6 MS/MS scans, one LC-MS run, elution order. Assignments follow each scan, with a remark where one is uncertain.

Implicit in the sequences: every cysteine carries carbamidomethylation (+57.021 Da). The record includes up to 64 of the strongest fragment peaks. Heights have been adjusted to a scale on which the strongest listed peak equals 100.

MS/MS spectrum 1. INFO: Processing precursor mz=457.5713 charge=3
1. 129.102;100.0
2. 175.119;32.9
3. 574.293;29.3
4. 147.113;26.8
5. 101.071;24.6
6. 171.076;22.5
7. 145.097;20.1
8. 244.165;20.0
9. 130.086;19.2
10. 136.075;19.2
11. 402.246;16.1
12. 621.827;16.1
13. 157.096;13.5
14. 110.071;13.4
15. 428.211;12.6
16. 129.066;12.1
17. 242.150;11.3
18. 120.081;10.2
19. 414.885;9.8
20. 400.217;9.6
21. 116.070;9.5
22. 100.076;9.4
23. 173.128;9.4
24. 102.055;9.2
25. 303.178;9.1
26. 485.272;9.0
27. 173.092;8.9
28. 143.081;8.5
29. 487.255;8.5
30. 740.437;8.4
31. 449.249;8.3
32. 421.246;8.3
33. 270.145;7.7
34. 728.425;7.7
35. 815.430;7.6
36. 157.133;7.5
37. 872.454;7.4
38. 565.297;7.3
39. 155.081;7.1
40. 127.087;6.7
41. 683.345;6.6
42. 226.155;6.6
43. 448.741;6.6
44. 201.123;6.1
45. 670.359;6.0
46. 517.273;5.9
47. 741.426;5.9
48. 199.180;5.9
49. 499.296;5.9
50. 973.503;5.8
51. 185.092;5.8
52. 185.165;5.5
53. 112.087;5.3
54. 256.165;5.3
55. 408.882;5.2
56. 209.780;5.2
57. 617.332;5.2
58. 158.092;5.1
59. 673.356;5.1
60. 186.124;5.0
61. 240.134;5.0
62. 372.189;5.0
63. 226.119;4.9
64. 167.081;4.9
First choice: GAP(ox)GVTGP(ox)KGDVGAR
Probability correct: 75%
Could also be: anything else (confidence 25%)
Fragment annotation: 175.119 y1, 574.293 y6, 101.071 a2, 402.246 y4, 621.827 y13^2, 428.211 P(ox)GVTG internal, 129.066 b2, 414.885 y13^3, 400.217 TGP(ox)K internal, 303.178 y3, 487.255 y10^2, 270.145 P(ox)GV internal, 815.430 y8, 872.454 y9, 565.297 y12^2, 517.273 y5, 973.503 y10, 112.087 imm. R-NH3, 158.092 y1-NH3

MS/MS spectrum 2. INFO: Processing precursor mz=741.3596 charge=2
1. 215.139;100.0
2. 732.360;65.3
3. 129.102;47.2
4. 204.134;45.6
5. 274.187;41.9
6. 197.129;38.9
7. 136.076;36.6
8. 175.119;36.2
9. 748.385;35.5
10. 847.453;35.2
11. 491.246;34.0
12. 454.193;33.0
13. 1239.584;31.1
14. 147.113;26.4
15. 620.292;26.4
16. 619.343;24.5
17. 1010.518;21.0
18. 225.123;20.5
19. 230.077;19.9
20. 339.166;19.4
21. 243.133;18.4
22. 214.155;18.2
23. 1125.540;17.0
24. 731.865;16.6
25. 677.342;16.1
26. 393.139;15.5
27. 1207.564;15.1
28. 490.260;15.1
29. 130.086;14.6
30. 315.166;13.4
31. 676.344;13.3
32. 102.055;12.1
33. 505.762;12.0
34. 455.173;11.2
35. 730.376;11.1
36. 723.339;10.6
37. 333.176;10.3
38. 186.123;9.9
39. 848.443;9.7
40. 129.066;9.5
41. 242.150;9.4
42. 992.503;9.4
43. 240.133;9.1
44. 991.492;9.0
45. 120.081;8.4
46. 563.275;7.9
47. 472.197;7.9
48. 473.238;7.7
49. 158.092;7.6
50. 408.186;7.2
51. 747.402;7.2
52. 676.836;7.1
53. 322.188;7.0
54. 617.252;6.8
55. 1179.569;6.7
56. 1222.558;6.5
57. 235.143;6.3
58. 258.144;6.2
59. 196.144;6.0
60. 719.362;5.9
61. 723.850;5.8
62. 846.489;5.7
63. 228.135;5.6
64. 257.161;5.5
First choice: Q(deam)INDYVEKGTQ(deam)GK
Probability correct: 99%
Could also be: none in contention
Fragment annotation: 215.139 a2, 732.360 parent-H2O^2, 129.102 y1-H2O, 204.134 y2, 136.076 imm. Y, 748.385 y7, 847.453 y8, 491.246 y5, 454.193 b4-H2O, 1239.584 y11, 147.113 y1, 620.292 y11^2, 619.343 y6, 1010.518 y9, 225.123 b2-H2O, 230.077 ND internal, 339.166 b3-H2O, 243.133 b2, 1125.540 y10, 393.139 NDY internal, 130.086 y1-NH3, 315.166 y3-H2O, 102.055 a1, 505.762 y9^2, 455.173 b4-NH3, 730.376 y7-H2O, 333.176 y3, 186.123 y2-H2O, 992.503 y9-H2O, 240.133 EK-H2O internal, 563.275 y10^2, 472.197 b4, 473.238 y5-H2O, 676.836 y12^2, 617.252 b5-H2O, 1222.558 y11-NH3, 258.144 EK internal, 228.135 IN internal

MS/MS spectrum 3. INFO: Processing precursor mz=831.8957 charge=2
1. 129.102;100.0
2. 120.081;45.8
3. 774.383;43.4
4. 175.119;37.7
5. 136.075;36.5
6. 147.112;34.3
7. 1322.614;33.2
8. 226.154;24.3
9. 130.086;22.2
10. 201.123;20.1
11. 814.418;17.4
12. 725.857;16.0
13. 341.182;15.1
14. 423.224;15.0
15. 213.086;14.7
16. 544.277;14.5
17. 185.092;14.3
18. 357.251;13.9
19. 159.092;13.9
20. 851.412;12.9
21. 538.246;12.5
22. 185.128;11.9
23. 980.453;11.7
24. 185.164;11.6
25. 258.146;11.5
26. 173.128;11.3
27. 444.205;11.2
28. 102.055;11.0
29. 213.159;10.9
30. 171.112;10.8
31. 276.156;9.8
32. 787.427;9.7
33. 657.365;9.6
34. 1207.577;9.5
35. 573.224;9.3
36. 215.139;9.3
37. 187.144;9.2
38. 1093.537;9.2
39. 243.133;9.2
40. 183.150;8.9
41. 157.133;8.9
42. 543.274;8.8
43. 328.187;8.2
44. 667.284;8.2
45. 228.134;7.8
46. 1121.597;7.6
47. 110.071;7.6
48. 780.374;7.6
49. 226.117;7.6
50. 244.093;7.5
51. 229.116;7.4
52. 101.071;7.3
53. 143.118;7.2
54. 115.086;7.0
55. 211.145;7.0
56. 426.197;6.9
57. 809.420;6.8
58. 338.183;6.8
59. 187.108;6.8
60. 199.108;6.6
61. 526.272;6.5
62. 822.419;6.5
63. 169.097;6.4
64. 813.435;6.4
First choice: DPKN(deam)NLEALEDFEK
Probability correct: 90%
Could also be: DPKNN(deam)LEALEDFEK (confidence 5%)
Fragment annotation, taking the likeliest candidate: 129.102 y1-H2O, 120.081 imm. F, 774.383 y13^2, 147.112 y1, 1322.614 y11, 130.086 y1-NH3, 725.857 y12^2, 341.182 b3, 423.224 y3, 213.086 b2, 185.092 a2, 851.412 y7, 538.246 y4, 980.453 y8, 258.146 y2-H2O, 102.055 imm. E, 276.156 y2, 1207.577 y10, 1093.537 y9, 667.284 y5, 780.374 y6

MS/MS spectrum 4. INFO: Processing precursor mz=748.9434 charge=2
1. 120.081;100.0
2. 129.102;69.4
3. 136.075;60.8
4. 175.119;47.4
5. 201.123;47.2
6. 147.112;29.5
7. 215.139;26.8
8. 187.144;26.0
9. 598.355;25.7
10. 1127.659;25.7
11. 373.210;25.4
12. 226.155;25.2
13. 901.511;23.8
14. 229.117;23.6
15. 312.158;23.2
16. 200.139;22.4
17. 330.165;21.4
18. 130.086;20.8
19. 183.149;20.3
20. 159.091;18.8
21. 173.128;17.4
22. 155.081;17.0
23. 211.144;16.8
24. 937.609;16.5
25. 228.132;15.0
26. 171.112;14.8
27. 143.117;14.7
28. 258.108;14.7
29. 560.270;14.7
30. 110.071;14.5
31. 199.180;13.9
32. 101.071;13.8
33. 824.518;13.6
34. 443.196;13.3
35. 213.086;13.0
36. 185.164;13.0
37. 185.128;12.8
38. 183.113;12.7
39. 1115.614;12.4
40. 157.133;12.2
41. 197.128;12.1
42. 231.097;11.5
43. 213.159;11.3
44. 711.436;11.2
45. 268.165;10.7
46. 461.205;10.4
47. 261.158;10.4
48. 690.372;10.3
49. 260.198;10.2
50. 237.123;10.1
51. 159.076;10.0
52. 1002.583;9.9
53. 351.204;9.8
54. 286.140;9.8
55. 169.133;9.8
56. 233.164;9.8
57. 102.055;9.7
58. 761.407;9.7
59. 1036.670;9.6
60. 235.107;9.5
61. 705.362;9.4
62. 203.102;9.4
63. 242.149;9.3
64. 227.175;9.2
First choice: DITMVLILPKPEK
Probability correct: 99%
Could also be: none in contention
Fragment annotation: 129.102 y1-H2O, 201.123 a2, 147.112 y1, 598.355 y5, 373.210 y3, 229.117 b2, 312.158 b3-H2O, 330.165 b3, 130.086 y1-NH3, 937.609 y8, 560.270 b5, 824.518 y7, 443.196 b4-H2O, 711.436 y6, 461.205 b4, 102.055 imm. E, 1036.670 y9

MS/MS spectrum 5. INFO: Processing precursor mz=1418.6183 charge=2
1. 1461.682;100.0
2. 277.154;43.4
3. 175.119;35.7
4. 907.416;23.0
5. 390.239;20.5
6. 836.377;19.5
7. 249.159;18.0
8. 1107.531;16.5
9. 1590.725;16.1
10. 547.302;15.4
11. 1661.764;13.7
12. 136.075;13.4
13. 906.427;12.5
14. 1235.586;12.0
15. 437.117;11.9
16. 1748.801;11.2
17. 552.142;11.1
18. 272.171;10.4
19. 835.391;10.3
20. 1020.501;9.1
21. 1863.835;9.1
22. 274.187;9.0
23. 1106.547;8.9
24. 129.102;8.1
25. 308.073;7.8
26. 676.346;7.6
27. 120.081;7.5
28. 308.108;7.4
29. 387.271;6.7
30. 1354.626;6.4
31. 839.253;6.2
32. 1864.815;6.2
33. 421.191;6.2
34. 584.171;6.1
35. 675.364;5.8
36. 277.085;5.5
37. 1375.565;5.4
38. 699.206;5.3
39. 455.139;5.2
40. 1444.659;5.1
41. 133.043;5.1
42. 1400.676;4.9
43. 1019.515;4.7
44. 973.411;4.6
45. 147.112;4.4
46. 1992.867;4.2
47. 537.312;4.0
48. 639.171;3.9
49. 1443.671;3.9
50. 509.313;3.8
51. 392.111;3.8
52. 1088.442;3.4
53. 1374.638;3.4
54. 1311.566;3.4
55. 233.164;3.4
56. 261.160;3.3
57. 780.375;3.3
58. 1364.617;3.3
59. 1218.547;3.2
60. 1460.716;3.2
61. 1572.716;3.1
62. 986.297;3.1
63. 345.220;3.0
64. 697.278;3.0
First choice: YLLFCM(ox)EN(deam)SAEPEQSLACQ(deam)CLVR
Probability correct: 90%
Could also be: YLLFCM(ox)EN(deam)SAEPEQ(deam)SLACQCLVR (confidence 10%)
Fragment annotation, taking the likeliest candidate: 1461.682 y12, 277.154 b2, 175.119 y1, 907.416 y7, 390.239 b3, 836.377 y6, 249.159 a2, 1107.531 y9, 1590.725 y13, 547.302 y4, 1661.764 y14, 136.075 imm. Y, 1235.586 y10, 437.117 CM(ox)E internal, 1748.801 y15, 552.142 CM(ox)EN(deam) internal, 1020.501 y8, 1863.835 y16, 274.187 y2, 308.073 CM(ox) internal, 676.346 y5, 120.081 imm. F, 308.108 FC internal, 387.271 y3, 421.191 LFC internal, 277.085 M(ox)E internal, 1375.565 b11, 455.139 FCM(ox) internal, 1444.659 y12-NH3, 133.043 imm. C(cam), 973.411 b7, 1992.867 y17, 537.312 b4, 1443.671 y12-H2O, 509.313 a4, 392.111 M(ox)EN(deam) internal, 1088.442 b8, 233.164 LF-CO internal, 261.160 LF internal, 780.375 b6-CH4SO, 1364.617 y11, 1218.547 y10-NH3, 1572.716 y13-H2O

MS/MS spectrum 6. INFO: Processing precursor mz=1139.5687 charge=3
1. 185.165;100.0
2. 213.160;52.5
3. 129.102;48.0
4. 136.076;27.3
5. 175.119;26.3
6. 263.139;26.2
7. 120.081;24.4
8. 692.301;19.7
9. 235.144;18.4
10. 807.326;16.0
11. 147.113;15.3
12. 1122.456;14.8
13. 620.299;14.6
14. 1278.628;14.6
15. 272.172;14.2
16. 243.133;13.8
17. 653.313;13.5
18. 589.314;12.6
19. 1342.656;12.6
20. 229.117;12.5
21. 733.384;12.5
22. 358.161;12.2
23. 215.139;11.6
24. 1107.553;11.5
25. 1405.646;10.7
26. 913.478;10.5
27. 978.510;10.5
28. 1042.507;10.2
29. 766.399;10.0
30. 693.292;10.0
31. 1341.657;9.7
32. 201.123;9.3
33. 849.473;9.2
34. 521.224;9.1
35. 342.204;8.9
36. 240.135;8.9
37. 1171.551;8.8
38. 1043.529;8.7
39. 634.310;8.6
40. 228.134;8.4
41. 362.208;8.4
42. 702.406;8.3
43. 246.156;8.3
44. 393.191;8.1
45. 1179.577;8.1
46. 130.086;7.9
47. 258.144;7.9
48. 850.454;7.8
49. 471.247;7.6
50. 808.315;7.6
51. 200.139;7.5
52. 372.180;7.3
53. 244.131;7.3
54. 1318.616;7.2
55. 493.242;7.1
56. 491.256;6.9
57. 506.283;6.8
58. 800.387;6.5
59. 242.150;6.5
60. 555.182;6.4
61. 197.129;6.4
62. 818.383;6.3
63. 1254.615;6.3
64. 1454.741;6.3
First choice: VYVEELKPTPEGDLEILLQKWEN(deam)GECAQK
Probability correct: 75%
Could also be: VYVEELKPTPEGDLEILLQKWENGECAQ(deam)K (confidence 10%); anything else (confidence 15%)
Fragment annotation, taking the likeliest candidate: 129.102 y1-H2O, 136.076 imm. Y, 263.139 b2, 692.301 y6, 235.144 a2, 807.326 y7, 147.113 y1, 1122.456 y9, 620.299 b5, 1278.628 y22^2, 1342.656 y23^2, 733.384 b6, 358.161 VEE internal, 521.224 YVEE internal, 362.208 b3, 1179.577 y20^2, 130.086 y1-NH3, 258.144 y2-NH3, 471.247 b8-NH3^2, 372.180 EEL internal, 491.256 b4, 1454.741 y25-H2O^2

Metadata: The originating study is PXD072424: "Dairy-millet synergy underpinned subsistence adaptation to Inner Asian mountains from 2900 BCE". Organism(s): Homo sapiens. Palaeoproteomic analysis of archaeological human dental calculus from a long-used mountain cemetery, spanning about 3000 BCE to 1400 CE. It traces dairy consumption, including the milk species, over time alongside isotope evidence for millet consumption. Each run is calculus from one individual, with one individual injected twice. Dental calculus (5–10 mg) demineralized in 0.5 M EDTA, lysed in SDS/DTT buffer, FASP with urea washes, iodoacetamide alkylation, overnight trypsin digestion, C18 StageTip cleanup; label-free LC-MS/MS on a Q Exactive HF-X. The enzyme used for digestion was trypsin.